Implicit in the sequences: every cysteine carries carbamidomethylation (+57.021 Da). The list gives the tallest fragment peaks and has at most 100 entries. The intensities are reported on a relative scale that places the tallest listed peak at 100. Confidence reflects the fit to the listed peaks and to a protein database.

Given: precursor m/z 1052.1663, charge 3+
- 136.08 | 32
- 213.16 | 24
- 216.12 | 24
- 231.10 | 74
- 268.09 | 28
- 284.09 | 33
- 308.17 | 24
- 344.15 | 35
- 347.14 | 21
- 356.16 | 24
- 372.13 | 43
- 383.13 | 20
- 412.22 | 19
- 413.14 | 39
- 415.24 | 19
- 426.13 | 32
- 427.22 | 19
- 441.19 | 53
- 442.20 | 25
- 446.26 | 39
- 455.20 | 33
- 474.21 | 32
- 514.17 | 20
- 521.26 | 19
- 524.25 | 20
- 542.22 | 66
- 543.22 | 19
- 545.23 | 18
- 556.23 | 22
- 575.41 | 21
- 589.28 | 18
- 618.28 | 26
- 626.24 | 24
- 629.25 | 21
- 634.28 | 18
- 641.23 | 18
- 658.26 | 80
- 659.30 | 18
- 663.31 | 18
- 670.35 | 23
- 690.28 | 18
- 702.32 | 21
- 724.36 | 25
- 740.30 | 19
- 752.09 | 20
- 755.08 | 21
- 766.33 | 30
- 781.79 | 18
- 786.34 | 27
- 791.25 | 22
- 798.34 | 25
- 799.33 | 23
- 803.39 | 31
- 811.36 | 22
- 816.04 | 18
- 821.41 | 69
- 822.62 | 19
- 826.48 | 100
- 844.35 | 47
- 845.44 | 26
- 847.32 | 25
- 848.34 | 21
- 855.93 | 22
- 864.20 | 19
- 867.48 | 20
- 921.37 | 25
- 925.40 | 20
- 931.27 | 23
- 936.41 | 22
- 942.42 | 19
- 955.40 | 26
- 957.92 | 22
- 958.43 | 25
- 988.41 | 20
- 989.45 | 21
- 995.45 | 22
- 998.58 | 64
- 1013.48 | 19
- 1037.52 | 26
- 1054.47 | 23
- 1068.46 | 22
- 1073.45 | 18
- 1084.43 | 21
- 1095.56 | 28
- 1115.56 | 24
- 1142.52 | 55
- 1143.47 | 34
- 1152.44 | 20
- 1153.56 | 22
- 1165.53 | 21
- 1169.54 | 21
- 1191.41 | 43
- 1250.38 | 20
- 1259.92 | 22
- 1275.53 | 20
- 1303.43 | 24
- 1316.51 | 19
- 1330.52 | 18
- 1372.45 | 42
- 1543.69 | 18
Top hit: TEIESKPPLFPWEEVGYDTDYPDVEAK (confident)
Monoisotopic mass: 3153.4706 Da
Precursor error: +2.0 ppm
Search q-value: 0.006
Species: Trichodesmium erythraeum
Residues the ladder does not order: T1-E2, E4-L9, W12-V15, G16-Y17, P22-D23, E25-K27
Peak labels:
- immonium Y, 136.08
- b2, 231.10
- b3, 344.15
- y3, 347.14
- y4, 446.26
- b4-H2O, 455.20
- b5-H2O, 542.22
- y6, 658.26
- y6 isotope, 659.30
- b6-H2O, 670.35
- y7-H2O, 803.39
- y7, 821.41
- y8, 936.41
- y16^2+, 958.43
- b9, 995.45
- y9, 1037.52
- b10, 1142.52
- b10 isotope, 1143.47
- y10, 1152.44
- y12, 1372.45

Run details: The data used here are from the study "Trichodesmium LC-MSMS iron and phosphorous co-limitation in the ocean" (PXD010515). This sample is of Trichodesmium erythraeum IMS101 origin. Trichodesmium erythraeum IMS101 was grown under replete, iron-limited, phosphorus-limited and Fe/P co-limited conditions. Cell lines had been selected under 380 or 750 ppm CO2 for about 7 years. The study compares label-free proteomes across nutrient and CO2 treatments with three biological replicates each. The sample: strain: IMS101. Protein cleavage by trypsin. Instrument of acquisition: Orbitrap Fusion. Expect fragment mass errors of up to 0.5 m/z.